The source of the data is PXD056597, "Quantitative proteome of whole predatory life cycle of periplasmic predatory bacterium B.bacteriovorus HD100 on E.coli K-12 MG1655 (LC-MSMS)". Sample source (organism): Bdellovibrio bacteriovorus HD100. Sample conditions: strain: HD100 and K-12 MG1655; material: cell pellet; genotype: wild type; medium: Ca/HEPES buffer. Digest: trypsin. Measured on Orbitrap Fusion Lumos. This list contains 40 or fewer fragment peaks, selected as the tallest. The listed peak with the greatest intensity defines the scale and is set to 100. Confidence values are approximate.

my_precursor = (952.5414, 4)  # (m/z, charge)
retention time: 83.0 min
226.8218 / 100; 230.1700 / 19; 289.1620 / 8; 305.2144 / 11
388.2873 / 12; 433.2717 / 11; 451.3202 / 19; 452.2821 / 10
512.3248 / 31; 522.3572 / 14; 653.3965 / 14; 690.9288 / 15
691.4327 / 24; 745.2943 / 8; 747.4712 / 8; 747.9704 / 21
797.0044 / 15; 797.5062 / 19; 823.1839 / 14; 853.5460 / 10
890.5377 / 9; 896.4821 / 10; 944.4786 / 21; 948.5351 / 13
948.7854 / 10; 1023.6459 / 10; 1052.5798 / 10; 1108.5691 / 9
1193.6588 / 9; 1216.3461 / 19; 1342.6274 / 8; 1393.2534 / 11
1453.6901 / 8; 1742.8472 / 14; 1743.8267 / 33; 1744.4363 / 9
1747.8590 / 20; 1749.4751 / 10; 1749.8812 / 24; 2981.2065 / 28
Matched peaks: tag ion at 305.2144, b1 at 433.2717, y1 at 451.3202, b4²⁺ at 512.3248, y2 at 522.3572, y3 at 653.3965, b7²⁺ at 690.9288, b7²⁺ M+1 at 691.4327, b8²⁺ at 747.4712, b9²⁺ at 797.0044, b9²⁺ M+1 at 797.5062, b10²⁺ at 853.5460, y5 at 896.4821, b4 at 1023.6459
Top hit: (+304.21)-QTGK(+304.21)PFLLVINK(+304.21)VDSDQDQDMAK(+304.21)
Probability: 0.90
Runners-up: nothing close
PTMs: a TMTpro tag on the N-terminus, a TMTpro tag on K4, a TMTpro tag on K12 and a TMTpro tag on K23
Formula: C144[13C]28H284N34[15N]8O50S
Error: -0.8 ppm
Matched intensity: 32%
Backbone bonds with an ion: 10 of 22
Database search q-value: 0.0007
Precursor neutral mass: 3806.136 Da